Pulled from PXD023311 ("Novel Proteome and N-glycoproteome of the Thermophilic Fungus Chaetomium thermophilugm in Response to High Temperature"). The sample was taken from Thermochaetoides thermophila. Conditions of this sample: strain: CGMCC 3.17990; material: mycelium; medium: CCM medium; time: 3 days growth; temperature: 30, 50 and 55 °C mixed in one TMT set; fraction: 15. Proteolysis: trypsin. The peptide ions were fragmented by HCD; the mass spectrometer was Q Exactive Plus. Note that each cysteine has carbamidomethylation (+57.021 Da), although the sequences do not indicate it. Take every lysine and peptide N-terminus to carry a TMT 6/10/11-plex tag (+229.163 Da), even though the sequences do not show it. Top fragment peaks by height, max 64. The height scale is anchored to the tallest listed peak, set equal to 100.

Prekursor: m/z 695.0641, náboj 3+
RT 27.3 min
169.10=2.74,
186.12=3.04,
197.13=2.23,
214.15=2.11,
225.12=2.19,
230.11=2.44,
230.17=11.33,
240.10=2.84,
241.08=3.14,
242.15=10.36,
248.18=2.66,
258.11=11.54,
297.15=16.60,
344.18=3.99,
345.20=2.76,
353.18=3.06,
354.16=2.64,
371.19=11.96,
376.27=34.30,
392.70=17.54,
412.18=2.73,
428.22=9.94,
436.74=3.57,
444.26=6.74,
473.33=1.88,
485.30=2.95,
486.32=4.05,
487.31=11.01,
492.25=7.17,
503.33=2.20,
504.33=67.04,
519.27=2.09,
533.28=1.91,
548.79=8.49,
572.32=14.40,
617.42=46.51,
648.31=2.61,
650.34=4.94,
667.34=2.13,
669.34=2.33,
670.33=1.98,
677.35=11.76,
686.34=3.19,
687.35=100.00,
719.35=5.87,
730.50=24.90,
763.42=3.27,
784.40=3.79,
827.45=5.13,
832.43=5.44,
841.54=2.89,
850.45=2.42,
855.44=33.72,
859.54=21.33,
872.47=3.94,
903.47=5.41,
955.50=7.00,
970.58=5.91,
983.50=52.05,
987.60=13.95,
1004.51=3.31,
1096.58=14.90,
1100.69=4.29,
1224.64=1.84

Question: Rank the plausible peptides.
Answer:
- DVQDPAQIQELIQK: 0.99

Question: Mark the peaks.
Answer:
169.10  PA internal
214.15  QI-CO internal
230.11  QE-CO internal
230.17  whole tag
240.10  QE-H2O internal
242.15  QI internal
258.11  QE internal
297.15  PAQ internal
345.20  b(1)
353.18  IQE-H2O internal
371.19  IQE internal
376.27  y(1)
412.18  QDPA internal
444.26  b(2)
485.30  y(6)-H2O++
486.32  y(2)-H2O
487.31  y(2)-NH3
504.33  y(2)
572.32  b(3)
617.42  y(3)
667.34  PAQIQE internal
669.34  b(4)-H2O
670.33  b(4)-NH3
687.35  b(4)
730.50  y(4)
784.40  b(5)
827.45  a(6)
841.54  y(5)-H2O
855.44  b(6)
859.54  y(5)
955.50  a(7)
970.58  y(6)-NH3
983.50  b(7)
987.60  y(6)
1096.58  b(8)
1100.69  y(7)
1224.64  b(9)